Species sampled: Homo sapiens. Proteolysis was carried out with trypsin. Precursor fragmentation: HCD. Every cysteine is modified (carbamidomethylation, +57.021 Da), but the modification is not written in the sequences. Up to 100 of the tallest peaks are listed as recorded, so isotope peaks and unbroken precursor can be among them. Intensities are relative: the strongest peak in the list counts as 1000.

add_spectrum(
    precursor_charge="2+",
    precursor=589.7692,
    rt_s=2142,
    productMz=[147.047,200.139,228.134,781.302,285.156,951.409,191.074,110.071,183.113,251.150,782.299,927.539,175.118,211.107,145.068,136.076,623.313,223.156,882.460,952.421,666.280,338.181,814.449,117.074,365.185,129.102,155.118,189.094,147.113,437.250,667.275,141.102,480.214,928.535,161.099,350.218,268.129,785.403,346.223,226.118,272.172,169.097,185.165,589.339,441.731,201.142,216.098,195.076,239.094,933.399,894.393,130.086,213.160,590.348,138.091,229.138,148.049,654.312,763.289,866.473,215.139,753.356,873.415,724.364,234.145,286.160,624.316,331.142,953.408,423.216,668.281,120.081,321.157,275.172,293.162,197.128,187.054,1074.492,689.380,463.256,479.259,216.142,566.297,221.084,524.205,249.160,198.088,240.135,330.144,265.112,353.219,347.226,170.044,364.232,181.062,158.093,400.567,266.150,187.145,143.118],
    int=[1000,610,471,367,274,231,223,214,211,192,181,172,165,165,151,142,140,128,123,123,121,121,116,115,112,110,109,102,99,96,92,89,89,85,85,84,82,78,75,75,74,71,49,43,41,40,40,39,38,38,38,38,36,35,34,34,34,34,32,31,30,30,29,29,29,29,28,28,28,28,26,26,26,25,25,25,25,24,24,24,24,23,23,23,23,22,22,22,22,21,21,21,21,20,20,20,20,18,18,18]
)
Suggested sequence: NLGIN(+0.98)GEDMSK (confidence 0.99)
Mods: deamidation on N5 | Chemical formula: C47H79N13O20S | Theoretical neutral mass: 1177.5285 Da | Precursor mass error: -3.9 ppm | Explained intensity: 37% | Cleavages seen: 8 of 10 | From protein: UDP-glucose:glycoprotein glucosyltransferase 2 (UGGT2, Q9NYU1) | Residues: 412-422 | Organism: Homo sapiens | Measured neutral mass: 1177.524 Da
Peak assignments: y1 147.113 | y2 234.145 | y3 365.185 | y4 480.214 | y6 666.280 | y7 781.302 | y8 894.393 | y9 951.409 | b2 228.134 | b3 285.156 | y1-H2O 129.102 | y1-NH3 130.086 | y7-H2O 763.289 | y9-H2O 933.399 | b2-NH3 211.107 | b3-NH3 268.129 | a2 200.139 | a2 iso1 201.142 | b2 iso1 229.138 | b3 iso1 286.160 | y7 iso1 782.299 | y9 iso1 952.421